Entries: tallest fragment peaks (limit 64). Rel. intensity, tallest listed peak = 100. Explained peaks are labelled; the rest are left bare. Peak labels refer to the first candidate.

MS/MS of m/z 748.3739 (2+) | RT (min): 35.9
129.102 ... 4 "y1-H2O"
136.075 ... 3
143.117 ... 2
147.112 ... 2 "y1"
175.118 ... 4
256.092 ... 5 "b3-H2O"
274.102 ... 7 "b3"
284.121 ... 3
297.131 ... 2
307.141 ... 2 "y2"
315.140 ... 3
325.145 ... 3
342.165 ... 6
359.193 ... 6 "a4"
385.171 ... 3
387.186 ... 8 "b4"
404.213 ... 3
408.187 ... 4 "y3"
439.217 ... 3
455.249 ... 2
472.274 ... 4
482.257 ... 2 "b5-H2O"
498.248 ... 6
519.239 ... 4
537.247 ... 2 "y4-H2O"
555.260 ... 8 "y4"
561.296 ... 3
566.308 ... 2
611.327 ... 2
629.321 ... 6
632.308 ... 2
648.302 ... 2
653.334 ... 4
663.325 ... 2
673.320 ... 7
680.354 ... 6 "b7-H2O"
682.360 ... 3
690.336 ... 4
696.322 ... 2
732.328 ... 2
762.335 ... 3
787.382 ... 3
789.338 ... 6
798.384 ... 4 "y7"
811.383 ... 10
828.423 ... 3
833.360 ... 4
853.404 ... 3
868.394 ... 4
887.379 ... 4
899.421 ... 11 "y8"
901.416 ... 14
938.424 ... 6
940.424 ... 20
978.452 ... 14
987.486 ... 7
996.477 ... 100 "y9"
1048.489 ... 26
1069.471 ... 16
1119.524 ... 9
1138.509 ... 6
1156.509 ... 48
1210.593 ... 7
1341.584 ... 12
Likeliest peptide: GTDLLPTGSVFTC[+57.0215]K
Reliability: 0.99
Other contenders: none found
Modifications: carbamidomethylation on C13 | Error: -3.7 ppm | Share of listed intensity explained: 35% | Cleavages seen: 9 of 13 | Protein: Cytokinin riboside 5'-monophosphate phosphoribohydrolase (PPAR00522_LOCUS1084, A0A7S0Y9S3) | Location: 179-192 | Precursor neutral mass: 1494.733 Da | Stretches of unproven order: G1-D3, G8-V10
Likely interfering peptide: SSNSAFLDSFYEK [z=2] - 439.217 -> y3; 673.320 -> y5; 1048.489 -> y8; 1119.524 -> y9

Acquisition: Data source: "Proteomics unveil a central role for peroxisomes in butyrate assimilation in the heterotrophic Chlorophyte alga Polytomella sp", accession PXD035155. Sample from Polytomella sp. SAG 198.80. The peptides come from proteins digested with trypsin. The instrument was Q Exactive HF.